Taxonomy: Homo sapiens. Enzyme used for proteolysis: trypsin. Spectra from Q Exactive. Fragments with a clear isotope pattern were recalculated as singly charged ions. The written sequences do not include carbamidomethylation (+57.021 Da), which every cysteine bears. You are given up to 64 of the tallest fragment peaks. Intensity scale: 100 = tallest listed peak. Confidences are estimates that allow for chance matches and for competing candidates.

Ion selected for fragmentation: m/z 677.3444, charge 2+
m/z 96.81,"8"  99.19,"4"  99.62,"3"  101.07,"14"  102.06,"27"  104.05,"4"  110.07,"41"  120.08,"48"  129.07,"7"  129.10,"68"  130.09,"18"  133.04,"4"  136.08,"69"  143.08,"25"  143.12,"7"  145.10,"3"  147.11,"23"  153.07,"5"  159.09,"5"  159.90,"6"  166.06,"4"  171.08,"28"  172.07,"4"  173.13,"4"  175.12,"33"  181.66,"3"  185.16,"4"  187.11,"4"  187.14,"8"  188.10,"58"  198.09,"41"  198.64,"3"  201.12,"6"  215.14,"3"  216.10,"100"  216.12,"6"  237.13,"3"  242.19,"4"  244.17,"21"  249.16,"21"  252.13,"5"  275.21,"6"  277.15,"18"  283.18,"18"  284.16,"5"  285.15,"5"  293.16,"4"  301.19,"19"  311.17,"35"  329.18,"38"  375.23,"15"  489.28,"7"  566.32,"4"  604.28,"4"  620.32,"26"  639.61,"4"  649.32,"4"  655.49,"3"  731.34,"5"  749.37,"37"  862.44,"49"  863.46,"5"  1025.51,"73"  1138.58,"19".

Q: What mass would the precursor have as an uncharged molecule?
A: 1352.674 Da [(m/z − 1.00728) × 2].

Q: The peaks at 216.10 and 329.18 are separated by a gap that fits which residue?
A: They sit 113.08 apart, and that matches leucine or isoleucine (L/I) (residue mass 113.08).

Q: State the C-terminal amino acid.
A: Residue: arginine (R).

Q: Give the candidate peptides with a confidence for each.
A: NTLYLQ[+0.9840]MNSLR
Reliability: high, 99%

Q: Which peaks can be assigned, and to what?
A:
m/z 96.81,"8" [?]  99.19,"4" [?]  99.62,"3" [?]  101.07,"14" [?]  102.06,"27" [?]  104.05,"4" [immonium M]  110.07,"41" [?]  120.08,"48" [?]  129.07,"7" [?]  129.10,"68" [?]  130.09,"18" [?]  133.04,"4" [?]  136.08,"69" [immonium Y]  143.08,"25" [?]  143.12,"7" [?]  145.10,"3" [?]  147.11,"23" [?]  153.07,"5" [?]  159.09,"5" [?]  159.90,"6" [?]  166.06,"4" [?]  171.08,"28" [?]  172.07,"4" [?]  173.13,"4" [internal SL-CO]  175.12,"33" [y_1]  181.66,"3" [?]  185.16,"4" [?]  187.11,"4" [?]  187.14,"8" [internal TL-CO]  188.10,"58" [a_2]  198.09,"41" [b_2-H2O]  198.64,"3" [?]  201.12,"6" [internal SL]  215.14,"3" [internal TL]  216.10,"100" [b_2]  216.12,"6" [?]  237.13,"3" [?]  242.19,"4" [?]  244.17,"21" [?]  249.16,"21" [internal LY-CO]  252.13,"5" [?]  275.21,"6" [?]  277.15,"18" [internal LY]  283.18,"18" [?]  284.16,"5" [?]  285.15,"5" [?]  293.16,"4" [?]  301.19,"19" [a_3]  311.17,"35" [b_3-H2O]  329.18,"38" [b_3]  375.23,"15" [y_3]  489.28,"7" [y_4]  566.32,"4" [?]  604.28,"4" [?]  620.32,"26" [y_5]  639.61,"4" [?]  649.32,"4" [?]  655.49,"3" [?]  731.34,"5" [y_6-H2O]  749.37,"37" [?]  862.44,"49" [y_7]  863.46,"5" [?]  1025.51,"73" [y_8]  1138.58,"19" [y_9].